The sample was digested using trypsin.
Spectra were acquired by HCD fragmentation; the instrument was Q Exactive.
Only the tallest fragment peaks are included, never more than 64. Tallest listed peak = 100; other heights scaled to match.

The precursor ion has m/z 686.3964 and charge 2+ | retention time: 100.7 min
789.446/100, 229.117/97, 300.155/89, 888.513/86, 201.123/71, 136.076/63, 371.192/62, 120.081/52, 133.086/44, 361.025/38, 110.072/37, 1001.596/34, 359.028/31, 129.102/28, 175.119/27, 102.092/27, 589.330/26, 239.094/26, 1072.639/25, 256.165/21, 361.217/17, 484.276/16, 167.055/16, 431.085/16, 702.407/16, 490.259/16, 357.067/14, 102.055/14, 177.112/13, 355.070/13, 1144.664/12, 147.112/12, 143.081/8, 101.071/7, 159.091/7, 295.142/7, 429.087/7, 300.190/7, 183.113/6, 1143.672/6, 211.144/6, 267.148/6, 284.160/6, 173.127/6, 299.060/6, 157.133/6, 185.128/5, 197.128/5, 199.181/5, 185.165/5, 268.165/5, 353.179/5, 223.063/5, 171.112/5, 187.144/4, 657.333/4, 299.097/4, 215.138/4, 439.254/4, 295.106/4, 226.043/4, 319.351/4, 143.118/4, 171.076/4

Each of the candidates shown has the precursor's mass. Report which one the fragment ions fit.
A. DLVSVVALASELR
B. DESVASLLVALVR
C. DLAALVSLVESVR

C.

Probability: 99%
Peak annotations: 102.055 [immonium E] | 143.081 [int(AA)] | 157.133 [int(LA-28)] | 175.119 [y1] | 185.128 [int(LA)] | 201.123 [a2] | 229.117 [b2] | 256.165 [int(LAA)] | 300.155 [b3] | 300.190 [int(LVS)] | 353.179 [b4-18] | 361.217 [y3] | 371.192 [b4] | 484.276 [b5] | 490.259 [y4] | 589.330 [y5] | 702.407 [y6] | 789.446 [y7] | 888.513 [y8] | 1001.596 [y9] | 1072.639 [y10] | 1143.672 [y11]